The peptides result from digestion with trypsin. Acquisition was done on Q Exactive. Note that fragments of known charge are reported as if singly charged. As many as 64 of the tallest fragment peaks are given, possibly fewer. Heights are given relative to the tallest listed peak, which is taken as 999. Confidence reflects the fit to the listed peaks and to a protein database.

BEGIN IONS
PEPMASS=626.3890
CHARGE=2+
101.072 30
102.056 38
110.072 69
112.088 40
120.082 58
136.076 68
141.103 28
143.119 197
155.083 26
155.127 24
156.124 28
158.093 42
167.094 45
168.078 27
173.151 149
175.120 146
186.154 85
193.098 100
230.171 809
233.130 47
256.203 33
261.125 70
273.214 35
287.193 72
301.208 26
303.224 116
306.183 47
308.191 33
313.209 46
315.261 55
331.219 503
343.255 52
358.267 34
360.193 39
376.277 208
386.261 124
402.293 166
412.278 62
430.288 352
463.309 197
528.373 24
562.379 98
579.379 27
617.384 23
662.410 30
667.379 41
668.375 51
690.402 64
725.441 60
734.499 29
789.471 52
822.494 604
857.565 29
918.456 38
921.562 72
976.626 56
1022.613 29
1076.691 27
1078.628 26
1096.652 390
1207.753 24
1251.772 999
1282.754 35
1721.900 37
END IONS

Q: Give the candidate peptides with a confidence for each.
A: (+229.16)-TVPYVSK(+229.16), probability 99%

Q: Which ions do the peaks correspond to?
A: imm Y 136.076, whole tag 230.171, a1 303.224, b1 331.219, y1-H2O 358.267, internal-VPY 360.193, y1 376.277, a2 402.293, b2-H2O 412.278, b2 430.288, y2 463.309, y3 562.379, parent-H2O++ 617.384, a4 662.410, b4 690.402, y4 725.441, b5 789.471, y5 822.494, y6 921.562, parent 1251.772

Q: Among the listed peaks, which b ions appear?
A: b1, b2, b4 and b5.

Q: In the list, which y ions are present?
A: y1, y2, y3, y4, y5 and y6.

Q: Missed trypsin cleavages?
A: No missed cleavages.

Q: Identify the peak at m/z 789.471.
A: The peak at m/z 789.471 is the ion b5, which here means the first 5 residues (TVPYV), charge 1+.